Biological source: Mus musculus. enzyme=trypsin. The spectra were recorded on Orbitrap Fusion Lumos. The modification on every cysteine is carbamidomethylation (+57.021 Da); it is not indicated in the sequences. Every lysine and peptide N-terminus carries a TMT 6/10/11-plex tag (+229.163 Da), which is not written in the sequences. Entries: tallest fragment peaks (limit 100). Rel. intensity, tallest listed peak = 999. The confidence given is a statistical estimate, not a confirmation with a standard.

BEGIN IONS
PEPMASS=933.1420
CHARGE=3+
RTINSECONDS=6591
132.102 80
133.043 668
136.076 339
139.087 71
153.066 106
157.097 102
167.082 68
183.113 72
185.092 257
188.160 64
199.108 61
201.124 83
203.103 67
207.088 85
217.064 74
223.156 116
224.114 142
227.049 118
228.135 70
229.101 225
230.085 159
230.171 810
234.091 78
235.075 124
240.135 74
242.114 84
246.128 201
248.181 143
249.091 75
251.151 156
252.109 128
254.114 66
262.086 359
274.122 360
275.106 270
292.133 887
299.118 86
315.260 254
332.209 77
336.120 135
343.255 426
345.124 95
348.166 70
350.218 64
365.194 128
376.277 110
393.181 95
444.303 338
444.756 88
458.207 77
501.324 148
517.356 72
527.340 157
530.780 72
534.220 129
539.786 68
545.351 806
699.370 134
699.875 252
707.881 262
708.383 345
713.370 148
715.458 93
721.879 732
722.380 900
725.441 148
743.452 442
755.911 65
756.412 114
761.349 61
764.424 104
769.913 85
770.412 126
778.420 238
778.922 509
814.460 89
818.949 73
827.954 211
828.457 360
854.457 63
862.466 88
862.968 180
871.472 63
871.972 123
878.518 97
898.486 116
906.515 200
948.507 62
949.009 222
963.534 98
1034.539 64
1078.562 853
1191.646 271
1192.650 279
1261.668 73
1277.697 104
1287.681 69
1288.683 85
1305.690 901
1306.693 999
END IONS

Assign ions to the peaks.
{"y1 +L": 132.10, "y2 +C": 292.13, "y3 +T": 393.18, "b1 +L": 343.26, "b2 +T": 444.30, "b3 +T": 545.35, "b5 +PT": 743.45, "b6 +Y": 906.52, "b7 +G": 963.53, "b8 +D": 1078.56, "b9 +L": 1191.65, "b10 +N": 1305.69, "b11++ +H": 721.88, "b12++ +L": 778.42, "b13++ +V": 827.95, "b14++ +S": 871.47, "y2-H2O": 274.12, "b3-H2O": 527.34, "b5-H2O": 725.44, "b10-H2O": 1287.68, "b11-NH3++": 713.37, "b12-NH3++": 769.91, "b13-H2O++": 818.95, "b14-H2O++": 862.47, "b16-H2O++": 948.51, "b16-NH3++": 949.01, "a1": 315.26, "a3": 517.36, "a5": 715.46, "a6": 878.52, "a10": 1277.70, "int. GV": 157.10, "int. VT-H2O": 183.11, "int. TT-H2O": 185.09, "int. TP": 199.11, "int. VT": 201.12, "int. TT": 203.10, "int. M(ox)S-H2O": 217.06, "int. HL-CO": 223.16, "int. NH-CO": 224.11, "int. LN": 228.14, "int. TC-CO": 234.09, "int. M(ox)S": 235.08, "int. TM(ox)": 249.09, "int. HL": 251.15, "int. NH": 252.11, "int. TC": 262.09, "int. YGD": 336.12, "int. HLV": 350.22, "int. LNH": 365.19, "int. PTYGD": 534.22, "Imm-C(cam)": 133.04, "Imm-Y": 136.08, "whole tag": 230.17, "b11++ isotope": 722.38, "b12-NH3++ isotope": 770.41, "b13++ isotope": 828.46, "b14-H2O++ isotope": 862.97, "b14++ isotope": 871.97, "b9 isotope": 1192.65, "b10-H2O isotope": 1288.68, "b10 isotope": 1306.69}

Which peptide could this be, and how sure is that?
LTTPTYGDLNHLVSATM(ox)SGVTTCL [99%]